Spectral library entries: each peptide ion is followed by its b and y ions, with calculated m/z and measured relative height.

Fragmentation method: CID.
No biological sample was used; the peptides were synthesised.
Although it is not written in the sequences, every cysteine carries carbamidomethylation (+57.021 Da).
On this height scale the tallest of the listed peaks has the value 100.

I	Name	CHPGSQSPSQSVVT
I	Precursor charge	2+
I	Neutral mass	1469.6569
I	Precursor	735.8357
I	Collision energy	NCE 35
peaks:
	219.134 [1] (y(2))
	298.097 [2] (b(2))
	318.202 [1] (y(3))
	395.150 [1] (b(3))
	405.234 [1] (y(4))
	426.177 [1] (b(8)++)
	452.171 [1] (b(4))
	469.693 [1] (b(9)++)
	533.293 [1] (y(5))
	533.722 [3] (b(10)++)
	539.203 [1] (b(5))
	577.238 [5] (b(11)++)
	620.325 [1] (y(6))
	626.772 [49] (b(12)++)
	667.262 [24] (b(6))
	676.307 [100] (b(13)++)
	717.378 [8] (y(7))
	754.294 [5] (b(7))
	804.410 [2] (y(8))
	851.346 [1] (b(8))
	932.468 [1] (y(9))
	938.378 [1] (b(9))
	1019.500 [1] (y(10))
	1066.437 [5] (b(10))
	1076.522 [1] (y(11))
	1153.469 [2] (b(11))
	1173.575 [3] (y(12))
	1252.537 [6] (b(12))
	1351.606 [1] (b(13))

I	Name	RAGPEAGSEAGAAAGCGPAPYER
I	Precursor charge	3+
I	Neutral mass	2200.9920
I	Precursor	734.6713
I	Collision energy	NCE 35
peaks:
	228.146 [1] (b(2))
	234.116 [1] (y(3)++)
	256.135 [1] (b(5)++)
	285.167 [2] (b(3))
	291.653 [1] (b(6)++)
	304.162 [5] (y(2))
	318.161 [1] (y(5)++)
	366.687 [2] (y(6)++)
	382.220 [2] (b(4))
	395.198 [3] (y(7)++)
	428.201 [3] (b(9)++)
	463.720 [3] (b(10)++)
	467.225 [7] (y(3))
	475.213 [12] (y(8)++)
	492.231 [9] (b(11)++)
	503.724 [2] (y(9)++)
	511.262 [2] (b(5))
	527.749 [7] (b(12)++)
	539.243 [11] (y(10)++)
	563.268 [30] (b(13)++)
	564.278 [54] (y(4))
	574.761 [7] (y(11)++)
	582.299 [4] (b(6))
	598.786 [25] (b(14)++)
	610.280 [2] (y(12)++)
	627.297 [29] (b(15)++)
	635.315 [5] (y(5))
	638.791 [3] (y(13)++)
	639.321 [8] (b(7))
	674.309 [4] (y(14)++)
	707.312 [100] (b(16)++)
	726.353 [47] (b(8))
	735.823 [1] (b(17)++)
	782.346 [1] (y(16)++)
	784.350 [2] (b(18)++)
	789.389 [31] (y(7))
	819.868 [70] (b(19)++)
	846.376 [1] (y(18)++)
	855.396 [2] (b(9))
	868.394 [2] (b(20)++)
	926.433 [4] (b(10))
	949.420 [30] (y(8))
	949.926 [30] (b(21)++)
	959.423 [3] (y(20)++)
	983.454 [5] (b(11))
	987.934 [2] (y(21)++)
	1006.441 [30] (y(9))
	1014.447 [18] (b(22)++)
	1023.453 [1] (y(22)++)
	1054.491 [3] (b(12))
	1077.478 [9] (y(10))
	1125.528 [4] (b(13))
	1148.515 [2] (y(11))
	1196.565 [3] (b(14))
	1253.587 [2] (b(15))
	1276.574 [1] (y(13))
	1413.618 [1] (b(16))
	1470.639 [1] (b(17))

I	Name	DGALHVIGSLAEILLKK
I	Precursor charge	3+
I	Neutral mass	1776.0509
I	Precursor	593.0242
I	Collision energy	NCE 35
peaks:
	173.056 [7] (b(2))
	194.650 [1] (y(3)++)
	244.093 [29] (b(3))
	247.622 [1] (b(5)++)
	251.192 [4] (y(4)++)
	275.208 [8] (y(2))
	297.156 [1] (b(6)++)
	353.698 [1] (b(7)++)
	357.177 [6] (b(4))
	372.255 [5] (y(6)++)
	382.208 [1] (b(8)++)
	388.292 [20] (y(3))
	407.773 [18] (y(7)++)
	425.725 [7] (b(9)++)
	482.267 [7] (b(10)++)
	494.236 [24] (b(5))
	501.376 [40] (y(4))
	507.832 [7] (y(9)++)
	517.785 [11] (b(11)++)
	536.342 [42] (y(10)++)
	582.306 [18] (b(12)++)
	593.304 [1] (b(6))
	614.460 [43] (y(5))
	638.848 [16] (b(13)++)
	642.419 [42] (y(12)++)
	695.390 [15] (b(14)++)
	706.388 [16] (b(7))
	710.948 [100] (y(13)++)
	743.503 [66] (y(6))
	751.932 [3] (b(15)++)
	763.410 [9] (b(8))
	767.490 [89] (y(14)++)
	803.009 [16] (y(15)++)
	814.540 [67] (y(7))
	831.519 [2] (y(16)++)
	850.442 [32] (b(9))
	927.624 [7] (y(8))
	963.526 [11] (b(10))
	1014.656 [3] (y(9))
	1034.563 [12] (b(11))
	1071.677 [12] (y(10))
	1163.605 [16] (b(12))
	1184.761 [12] (y(11))
	1276.690 [4] (b(13))
	1283.830 [2] (y(12))
	1389.774 [3] (b(14))
	1420.889 [1] (y(13))
	1502.858 [3] (b(15))